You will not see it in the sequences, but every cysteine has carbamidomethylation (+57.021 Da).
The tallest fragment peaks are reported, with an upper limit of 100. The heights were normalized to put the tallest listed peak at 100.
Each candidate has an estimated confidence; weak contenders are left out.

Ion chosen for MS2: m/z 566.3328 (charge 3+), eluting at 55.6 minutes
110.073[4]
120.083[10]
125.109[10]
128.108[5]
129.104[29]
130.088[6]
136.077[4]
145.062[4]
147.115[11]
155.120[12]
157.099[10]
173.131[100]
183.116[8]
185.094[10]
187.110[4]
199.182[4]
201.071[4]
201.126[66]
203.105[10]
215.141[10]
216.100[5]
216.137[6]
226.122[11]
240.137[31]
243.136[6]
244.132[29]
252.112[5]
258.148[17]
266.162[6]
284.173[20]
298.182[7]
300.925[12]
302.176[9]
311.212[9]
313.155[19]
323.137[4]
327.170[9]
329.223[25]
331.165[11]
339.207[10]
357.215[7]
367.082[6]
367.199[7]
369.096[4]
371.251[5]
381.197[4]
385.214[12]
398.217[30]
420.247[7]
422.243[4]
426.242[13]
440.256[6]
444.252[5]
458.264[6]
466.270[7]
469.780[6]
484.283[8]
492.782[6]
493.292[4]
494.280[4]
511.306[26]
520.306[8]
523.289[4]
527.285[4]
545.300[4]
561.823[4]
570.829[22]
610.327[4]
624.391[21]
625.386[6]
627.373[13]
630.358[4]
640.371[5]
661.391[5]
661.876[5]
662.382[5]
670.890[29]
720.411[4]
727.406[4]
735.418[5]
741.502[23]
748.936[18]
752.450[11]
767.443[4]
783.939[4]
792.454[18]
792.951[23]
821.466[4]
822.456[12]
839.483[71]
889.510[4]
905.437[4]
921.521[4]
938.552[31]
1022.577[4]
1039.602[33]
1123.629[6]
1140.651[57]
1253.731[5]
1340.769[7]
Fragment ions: y1 147.12, y2 284.17, y3 398.22, y4 511.31, y5 624.39, y6 752.45, y7 839.48, y7 2+ 420.25, y8 938.55, y8 2+ 469.78, y9 1039.60, y9 2+ 520.31, y10 1140.65, y10 2+ 570.83, y11 1253.73, y11 2+ 627.37, y12 1340.77, y12 2+ 670.89, y14 2+ 748.94, y15 2+ 792.45, b2 201.13, b3 258.15, b4 357.22, b5 444.25, y1-H2O 129.10, y1-NH3 130.09, y2-H2O 266.16, y3-NH3 381.20, y4-H2O 493.29, y4-NH3 494.28, y6-NH3 735.42, y7-H2O 821.47, y7-NH3 822.46, y8-NH3 921.52, y9-NH3 1022.58, y10-NH3 1123.63, y10-H2O 2+ 561.82, y12-H2O 2+ 661.88, y12-NH3 2+ 662.38, y15-NH3 2+ 783.94, b2-H2O 183.12, b3-H2O 240.14, b4-H2O 339.21, b5-H2O 426.24, b7-H2O 640.37, a2 173.13, a4 329.22, int. SG 145.06, int. GV 157.10, int. TT-H2O 185.09, int. VS 187.11, int. TT 203.11, int. IT 215.14, int. SQ 216.10, int. SGV-H2O 226.12, int. SGV 244.13, int. NH 252.11, int. SIT 302.18, int. SGVS 331.17, imm H 110.07, y15 2+ isotope 792.95
Top candidate: LSGVSITTVSQILNHK
Est. probability: 0.99
Also possible: n/a
Elemental formula: C74H129N21O24; Theoretical neutral mass: 1695.9519 Da; Bond coverage: 15 of 15; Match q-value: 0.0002; Organism: Carnobacterium maltaromaticum; Precursor neutral mass: 1695.977 Da; Residues the ladder does not order: none

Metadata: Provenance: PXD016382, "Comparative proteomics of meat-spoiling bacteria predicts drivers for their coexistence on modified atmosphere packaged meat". Recorded for this sample: material: bacterial cells; medium: meat simulation medium; time: exponential growth phase. Enzyme used for proteolysis: trypsin. Acquisition details: instrument Q Exactive HF-X, fragmentation HCD.